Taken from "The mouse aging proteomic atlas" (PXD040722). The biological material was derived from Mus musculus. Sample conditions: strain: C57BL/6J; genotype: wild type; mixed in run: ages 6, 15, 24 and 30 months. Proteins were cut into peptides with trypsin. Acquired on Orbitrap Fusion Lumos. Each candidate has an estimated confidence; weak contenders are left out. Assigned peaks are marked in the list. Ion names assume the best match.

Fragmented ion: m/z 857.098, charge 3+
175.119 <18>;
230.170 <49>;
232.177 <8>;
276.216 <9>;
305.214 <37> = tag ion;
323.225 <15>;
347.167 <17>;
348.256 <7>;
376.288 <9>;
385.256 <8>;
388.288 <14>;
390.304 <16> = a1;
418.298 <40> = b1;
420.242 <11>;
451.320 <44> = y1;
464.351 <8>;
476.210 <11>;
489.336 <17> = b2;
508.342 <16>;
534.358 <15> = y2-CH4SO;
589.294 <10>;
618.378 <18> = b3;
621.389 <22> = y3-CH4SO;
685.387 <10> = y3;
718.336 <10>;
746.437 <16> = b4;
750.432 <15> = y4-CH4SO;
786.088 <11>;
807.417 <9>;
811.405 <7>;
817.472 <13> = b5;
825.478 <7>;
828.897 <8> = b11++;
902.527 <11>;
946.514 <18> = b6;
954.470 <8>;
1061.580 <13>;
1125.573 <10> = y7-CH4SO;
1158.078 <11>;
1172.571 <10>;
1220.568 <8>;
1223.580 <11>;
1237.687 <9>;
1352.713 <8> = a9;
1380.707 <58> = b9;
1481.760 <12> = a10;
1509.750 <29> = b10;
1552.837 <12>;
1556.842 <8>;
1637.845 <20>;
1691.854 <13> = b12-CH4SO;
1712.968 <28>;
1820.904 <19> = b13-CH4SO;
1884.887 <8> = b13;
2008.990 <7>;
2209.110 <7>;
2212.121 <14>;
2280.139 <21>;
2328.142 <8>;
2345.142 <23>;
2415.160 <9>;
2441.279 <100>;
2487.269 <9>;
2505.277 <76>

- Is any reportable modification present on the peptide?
  Yes, it carries a TMTpro tag on the N-terminus, oxidation on M11, oxidation on M15 and a TMTpro tag on K16.

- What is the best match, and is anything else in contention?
  1. [TMTpro]-LAEQAERYDEM[Oxidation]VESM[Oxidation]K[TMTpro] (0.99)

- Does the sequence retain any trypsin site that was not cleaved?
  Cleavage did not occur after R7; the total is 1.

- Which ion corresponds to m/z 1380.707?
  m/z 1380.707 is identified as b9, representing the first 9 residues (LAEQAERYD), charge 1+.